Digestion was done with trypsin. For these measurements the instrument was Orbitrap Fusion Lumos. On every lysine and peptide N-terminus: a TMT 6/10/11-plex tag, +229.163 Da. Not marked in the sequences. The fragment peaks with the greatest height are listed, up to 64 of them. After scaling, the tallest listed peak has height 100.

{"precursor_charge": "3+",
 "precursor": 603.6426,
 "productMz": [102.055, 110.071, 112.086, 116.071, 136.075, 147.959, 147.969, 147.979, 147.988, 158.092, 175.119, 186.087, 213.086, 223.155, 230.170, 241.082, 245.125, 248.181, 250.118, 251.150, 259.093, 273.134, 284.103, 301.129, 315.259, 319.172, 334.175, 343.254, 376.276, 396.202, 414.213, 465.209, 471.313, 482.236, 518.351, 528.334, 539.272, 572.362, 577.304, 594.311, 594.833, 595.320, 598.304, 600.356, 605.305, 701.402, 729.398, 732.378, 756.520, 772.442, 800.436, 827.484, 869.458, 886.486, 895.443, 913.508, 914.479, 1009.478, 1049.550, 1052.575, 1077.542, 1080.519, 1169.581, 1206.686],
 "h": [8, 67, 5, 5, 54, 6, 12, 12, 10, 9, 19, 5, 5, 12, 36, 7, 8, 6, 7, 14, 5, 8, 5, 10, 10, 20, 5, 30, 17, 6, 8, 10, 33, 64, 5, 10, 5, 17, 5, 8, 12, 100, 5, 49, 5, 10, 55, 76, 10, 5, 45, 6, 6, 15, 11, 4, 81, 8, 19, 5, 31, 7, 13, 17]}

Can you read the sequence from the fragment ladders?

The precursor at m/z 603.6426 with charge 3+ has a neutral mass of 1807.906 Da.

y ions read from the C-terminal end; the starting point is water plus a proton (19.018):
y1 175.119: +156.101 = R
y3 319.172: +144.053 = a mass that would fit G + S
y4 482.236: +163.064 = Y
y5 595.320: +113.084 = L/I
y6 732.378: +137.058 = H
y7 895.443: +163.065 = Y
y8 1009.478: +114.035 = N
y9 1080.519: +71.041 = A
Beyond the last y ion, up to the whole peptide (MH+): 728.39 = a stretch of undetermined residues

b ions: N-terminus first, starting mass one proton (1.007):
b1 343.254: +342.247 = L/I with the terminal +229.16
b2 471.313: +128.059 = Q
b3 600.356: +129.043 = E
b4 729.398: +129.042 = E
b5 800.436: +71.038 = A
b6 914.479: +114.043 = N
b7 1077.542: +163.063 = Y

So far the sequence reads LQEEANYHLY<gap 144.053>R, with masses in place of the unread parts. L = Leu or Ile.

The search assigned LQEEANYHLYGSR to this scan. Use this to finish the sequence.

144.053 Da is GS, whose residues add up to 144.053.
The whole peptide comes to 1807.906 Da, against 1807.906 measured.

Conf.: almost certain
Peak annotations: y1+ at 175.119, y3+ at 319.172, y4+ at 482.236, y5+ at 595.320, y6+ at 732.378, y7+ at 895.443, y8+ at 1009.478, y9+ at 1080.519, b1+ at 343.254, b2+ at 471.313, b3+ at 600.356, b4+ at 729.398, b5+ at 800.436, b6+ at 914.479, b7+ at 1077.542, y1-NH3+ at 158.092, y2-NH3+ at 245.125, y4-NH3+ at 465.209, y5-H2O+ at 577.304, a1+ at 315.259, a3+ at 572.362, a4+ at 701.402, a5+ at 772.442, a6+ at 886.486, a7+ at 1049.550, internal-AN at 186.087, internal-HL-CO at 223.155, internal-EE-H2O at 241.082, internal-HL at 251.150, internal-EE at 259.093, internal-YH-CO at 273.134, internal-YH at 301.129, internal-LYG at 334.175, internal-YHL at 414.213, E immonium at 102.055, H immonium at 110.071, R-NH3 immonium at 112.086, Y immonium at 136.075, cleaved tag at 230.170